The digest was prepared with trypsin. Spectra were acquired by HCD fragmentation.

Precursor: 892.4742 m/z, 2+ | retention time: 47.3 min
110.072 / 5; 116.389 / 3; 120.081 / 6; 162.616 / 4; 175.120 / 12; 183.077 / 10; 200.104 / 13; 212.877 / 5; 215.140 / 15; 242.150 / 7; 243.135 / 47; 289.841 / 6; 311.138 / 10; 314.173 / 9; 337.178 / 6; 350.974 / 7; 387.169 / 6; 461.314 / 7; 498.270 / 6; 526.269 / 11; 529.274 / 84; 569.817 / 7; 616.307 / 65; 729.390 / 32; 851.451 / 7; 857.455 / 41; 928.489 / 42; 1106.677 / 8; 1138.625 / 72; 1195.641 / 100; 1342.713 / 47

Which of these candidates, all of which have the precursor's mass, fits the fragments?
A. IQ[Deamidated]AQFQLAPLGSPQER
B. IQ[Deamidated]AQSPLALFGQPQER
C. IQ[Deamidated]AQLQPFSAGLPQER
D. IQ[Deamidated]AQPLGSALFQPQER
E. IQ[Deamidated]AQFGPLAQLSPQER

(E)

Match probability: 0.99
Labelled peaks: imm(F) = 120.08 | y1 = 175.12 | int AQ = 200.10 | a2 = 215.14 | int QL = 242.15 | b2 = 243.14 | b3 = 314.17 | y4 = 529.27 | y10 2+ = 569.82 | y5 = 616.31 | y6 = 729.39 | y7 = 857.46 | y8 = 928.49 | y10 = 1138.63 | y11 = 1195.64 | y12 = 1342.71